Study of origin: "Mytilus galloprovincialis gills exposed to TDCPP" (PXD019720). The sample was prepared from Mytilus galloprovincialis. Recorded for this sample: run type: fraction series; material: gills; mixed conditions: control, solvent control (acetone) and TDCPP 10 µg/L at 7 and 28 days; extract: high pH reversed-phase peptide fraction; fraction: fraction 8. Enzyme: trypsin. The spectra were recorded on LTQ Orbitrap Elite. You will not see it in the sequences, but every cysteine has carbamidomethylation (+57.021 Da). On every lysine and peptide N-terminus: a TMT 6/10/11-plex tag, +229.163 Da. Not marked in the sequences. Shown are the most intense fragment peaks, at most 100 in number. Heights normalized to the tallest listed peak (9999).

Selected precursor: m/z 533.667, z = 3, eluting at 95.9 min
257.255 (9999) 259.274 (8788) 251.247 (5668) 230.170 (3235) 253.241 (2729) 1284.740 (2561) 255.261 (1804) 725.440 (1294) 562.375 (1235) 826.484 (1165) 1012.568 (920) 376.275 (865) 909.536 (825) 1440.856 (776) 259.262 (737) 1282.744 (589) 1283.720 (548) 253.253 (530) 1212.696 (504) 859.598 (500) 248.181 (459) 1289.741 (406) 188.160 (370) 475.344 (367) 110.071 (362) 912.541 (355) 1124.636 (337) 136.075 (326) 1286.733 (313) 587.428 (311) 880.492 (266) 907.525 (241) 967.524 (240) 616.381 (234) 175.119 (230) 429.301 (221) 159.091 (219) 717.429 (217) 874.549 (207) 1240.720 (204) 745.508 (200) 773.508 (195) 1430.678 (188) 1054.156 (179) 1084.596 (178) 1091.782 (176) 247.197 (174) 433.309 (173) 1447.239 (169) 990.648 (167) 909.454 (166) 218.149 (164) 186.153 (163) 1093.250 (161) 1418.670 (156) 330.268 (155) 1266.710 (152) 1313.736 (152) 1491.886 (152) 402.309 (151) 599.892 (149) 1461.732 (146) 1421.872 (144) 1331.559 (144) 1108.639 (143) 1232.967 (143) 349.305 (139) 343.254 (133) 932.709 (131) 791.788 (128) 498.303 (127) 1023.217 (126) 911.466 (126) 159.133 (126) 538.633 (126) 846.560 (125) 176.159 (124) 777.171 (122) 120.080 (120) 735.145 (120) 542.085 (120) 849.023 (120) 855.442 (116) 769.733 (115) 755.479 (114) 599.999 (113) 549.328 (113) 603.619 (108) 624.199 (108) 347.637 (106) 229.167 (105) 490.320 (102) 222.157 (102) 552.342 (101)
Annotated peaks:
| m/z | ion |
|---|---|
| 376.28 | y1 |
| 475.34 | y2 |
| 562.38 | y3 |
| 725.44 | y4 |
| 826.48 | y5 |
| 1012.57 | y6 |
| 587.43 | b1 |
| 773.51 | b2 |
| 874.55 | b3 |
| 745.51 | a2 |
| 846.56 | a3 |
| 136.08 | Y immonium |
| 159.09 | W immonium |
| 230.17 | intact tag |
Top hit: KWTYSVK (0.90)
PTMs: only the fixed ones
Monoisotopic mass: 1597.9800 Da
Matched intensity: 18%
Bond coverage: 6 of 6
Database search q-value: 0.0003